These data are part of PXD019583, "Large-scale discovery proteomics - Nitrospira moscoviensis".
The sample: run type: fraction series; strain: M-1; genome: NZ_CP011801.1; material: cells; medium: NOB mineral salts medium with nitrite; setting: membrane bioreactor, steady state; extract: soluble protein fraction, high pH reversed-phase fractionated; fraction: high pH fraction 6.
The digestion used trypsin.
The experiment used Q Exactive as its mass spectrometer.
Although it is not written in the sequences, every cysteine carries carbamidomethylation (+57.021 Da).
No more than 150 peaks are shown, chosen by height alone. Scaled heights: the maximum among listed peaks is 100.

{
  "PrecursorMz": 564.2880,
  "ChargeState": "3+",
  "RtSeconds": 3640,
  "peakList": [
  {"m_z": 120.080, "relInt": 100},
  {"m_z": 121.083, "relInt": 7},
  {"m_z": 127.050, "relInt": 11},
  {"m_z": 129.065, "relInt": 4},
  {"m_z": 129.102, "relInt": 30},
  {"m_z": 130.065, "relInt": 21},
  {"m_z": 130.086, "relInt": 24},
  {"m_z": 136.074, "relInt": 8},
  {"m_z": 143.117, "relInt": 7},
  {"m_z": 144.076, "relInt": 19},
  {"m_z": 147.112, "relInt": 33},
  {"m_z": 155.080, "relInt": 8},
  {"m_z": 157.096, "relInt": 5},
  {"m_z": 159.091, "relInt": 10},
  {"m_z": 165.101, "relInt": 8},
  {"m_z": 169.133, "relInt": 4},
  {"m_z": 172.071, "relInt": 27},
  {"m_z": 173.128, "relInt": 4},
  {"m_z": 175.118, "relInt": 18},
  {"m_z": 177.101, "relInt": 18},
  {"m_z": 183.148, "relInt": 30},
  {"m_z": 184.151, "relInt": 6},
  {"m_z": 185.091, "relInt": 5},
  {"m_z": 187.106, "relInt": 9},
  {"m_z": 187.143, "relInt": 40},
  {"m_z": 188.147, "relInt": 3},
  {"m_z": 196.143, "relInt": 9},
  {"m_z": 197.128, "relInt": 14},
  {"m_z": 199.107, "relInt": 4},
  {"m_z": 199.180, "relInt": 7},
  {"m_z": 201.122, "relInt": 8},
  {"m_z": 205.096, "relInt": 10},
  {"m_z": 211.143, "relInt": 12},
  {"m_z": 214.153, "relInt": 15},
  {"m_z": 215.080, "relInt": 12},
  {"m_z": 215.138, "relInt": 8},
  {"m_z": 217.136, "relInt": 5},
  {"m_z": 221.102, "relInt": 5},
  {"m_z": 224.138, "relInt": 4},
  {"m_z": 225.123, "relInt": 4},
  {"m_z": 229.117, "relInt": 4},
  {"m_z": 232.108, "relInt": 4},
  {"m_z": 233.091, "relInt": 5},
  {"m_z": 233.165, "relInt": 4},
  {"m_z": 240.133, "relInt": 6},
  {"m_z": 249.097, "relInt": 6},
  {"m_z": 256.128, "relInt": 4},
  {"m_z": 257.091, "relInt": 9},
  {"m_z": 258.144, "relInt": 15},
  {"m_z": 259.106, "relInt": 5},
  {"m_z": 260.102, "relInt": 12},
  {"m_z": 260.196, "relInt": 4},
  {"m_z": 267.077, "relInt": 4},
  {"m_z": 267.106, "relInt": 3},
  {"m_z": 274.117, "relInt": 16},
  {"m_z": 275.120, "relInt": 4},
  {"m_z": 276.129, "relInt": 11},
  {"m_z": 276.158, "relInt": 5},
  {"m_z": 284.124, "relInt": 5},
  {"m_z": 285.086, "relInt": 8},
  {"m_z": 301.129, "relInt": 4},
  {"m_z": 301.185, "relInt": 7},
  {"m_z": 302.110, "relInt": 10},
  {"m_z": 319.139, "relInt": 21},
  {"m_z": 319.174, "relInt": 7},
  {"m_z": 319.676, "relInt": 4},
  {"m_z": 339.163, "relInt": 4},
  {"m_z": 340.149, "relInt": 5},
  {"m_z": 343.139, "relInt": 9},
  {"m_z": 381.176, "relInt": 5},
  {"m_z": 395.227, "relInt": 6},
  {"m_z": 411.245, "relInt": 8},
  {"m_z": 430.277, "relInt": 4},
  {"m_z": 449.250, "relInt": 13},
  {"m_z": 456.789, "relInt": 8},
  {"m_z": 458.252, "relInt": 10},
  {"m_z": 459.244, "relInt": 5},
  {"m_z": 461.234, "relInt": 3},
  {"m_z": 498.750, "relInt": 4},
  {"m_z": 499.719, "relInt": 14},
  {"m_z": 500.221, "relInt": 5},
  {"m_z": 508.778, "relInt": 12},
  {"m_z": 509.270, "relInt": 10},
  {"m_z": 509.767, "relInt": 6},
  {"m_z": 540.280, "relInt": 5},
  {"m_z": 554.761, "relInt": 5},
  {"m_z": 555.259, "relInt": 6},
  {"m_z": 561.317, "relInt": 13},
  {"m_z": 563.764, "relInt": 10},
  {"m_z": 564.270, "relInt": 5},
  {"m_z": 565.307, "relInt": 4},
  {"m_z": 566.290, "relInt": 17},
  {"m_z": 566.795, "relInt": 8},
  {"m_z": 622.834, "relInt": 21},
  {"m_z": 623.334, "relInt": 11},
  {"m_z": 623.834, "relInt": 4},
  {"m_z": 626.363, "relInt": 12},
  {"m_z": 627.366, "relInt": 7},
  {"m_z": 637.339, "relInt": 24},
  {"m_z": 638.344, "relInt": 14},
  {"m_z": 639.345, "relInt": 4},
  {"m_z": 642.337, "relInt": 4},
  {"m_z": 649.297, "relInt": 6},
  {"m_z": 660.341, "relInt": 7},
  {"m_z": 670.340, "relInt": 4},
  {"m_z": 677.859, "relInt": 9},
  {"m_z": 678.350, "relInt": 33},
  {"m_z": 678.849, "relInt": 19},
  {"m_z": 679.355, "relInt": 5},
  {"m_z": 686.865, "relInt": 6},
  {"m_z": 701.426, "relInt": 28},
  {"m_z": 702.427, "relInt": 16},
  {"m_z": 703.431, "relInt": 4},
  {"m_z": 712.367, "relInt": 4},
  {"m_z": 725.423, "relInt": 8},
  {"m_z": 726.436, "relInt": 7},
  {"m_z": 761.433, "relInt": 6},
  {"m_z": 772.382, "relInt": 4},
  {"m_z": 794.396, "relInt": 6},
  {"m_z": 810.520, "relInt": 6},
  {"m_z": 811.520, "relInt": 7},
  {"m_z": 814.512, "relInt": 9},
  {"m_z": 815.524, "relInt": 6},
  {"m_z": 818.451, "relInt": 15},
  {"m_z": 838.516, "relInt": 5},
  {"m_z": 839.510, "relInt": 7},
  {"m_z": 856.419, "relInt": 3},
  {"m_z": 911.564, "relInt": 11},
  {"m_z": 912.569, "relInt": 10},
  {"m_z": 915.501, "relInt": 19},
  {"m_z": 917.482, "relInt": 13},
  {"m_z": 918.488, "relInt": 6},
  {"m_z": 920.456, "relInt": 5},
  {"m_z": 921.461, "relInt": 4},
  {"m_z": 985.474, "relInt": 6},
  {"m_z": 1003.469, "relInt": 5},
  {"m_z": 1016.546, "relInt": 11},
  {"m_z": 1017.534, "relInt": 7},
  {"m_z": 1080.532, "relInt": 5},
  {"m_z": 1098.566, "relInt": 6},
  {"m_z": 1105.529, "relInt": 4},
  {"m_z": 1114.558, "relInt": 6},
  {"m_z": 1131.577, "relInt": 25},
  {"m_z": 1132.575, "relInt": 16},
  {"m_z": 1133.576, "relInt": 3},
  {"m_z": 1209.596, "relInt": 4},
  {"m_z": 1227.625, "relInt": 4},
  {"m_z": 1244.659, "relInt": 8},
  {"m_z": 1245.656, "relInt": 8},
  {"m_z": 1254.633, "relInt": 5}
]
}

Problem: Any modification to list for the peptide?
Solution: The answer is no.

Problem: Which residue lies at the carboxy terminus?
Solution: Lysine (K).

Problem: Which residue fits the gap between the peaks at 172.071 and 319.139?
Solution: A difference of 147.068 is observed; it matches phenylalanine (F), residue mass 147.068.

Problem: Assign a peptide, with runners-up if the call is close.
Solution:
* NGFQIDVTRPTWEK 99%

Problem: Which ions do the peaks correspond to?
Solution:
120.080 → Imm-F
147.112 → y_1
678.350 → y_11-NH3++
129.102 → y_1-H2O
172.071 → b_2
1131.577 → y_9
130.086 → y_1-NH3
319.139 → b_3
622.834 → y_10++
144.076 → a_2
678.849 → y_11-NH3++ iso1
566.290 → y_9++
1132.575 → y_9 iso1
258.144 → y_2-H2O
917.482 → y_7
508.778 → y_8++
623.334 → y_10++ iso1
1016.546 → y_8
159.091 → Imm-W
302.110 → b_3-NH3
677.859 → y_11-H2O++
566.795 → y_9++ iso1
1244.659 → y_10
1245.656 → y_10 iso1
121.083 → Imm-F iso1
918.488 → y_7 iso1
686.865 → y_11++
1114.558 → y_9-NH3
276.158 → y_2
679.355 → y_11-NH3++ iso2
459.244 → y_7++
623.834 → y_10++ iso2
301.129 → b_3-H2O
1227.625 → y_10-NH3
1133.576 → y_9 iso2
Another precursor seems to contribute: LNRIEVLPPISPPADPEHVR (4+, m/z 563.06): y_1 175.118, y_3 411.245, b_5 626.363, y_5 637.339, b_6 725.423, b_7 838.516, y_8 920.456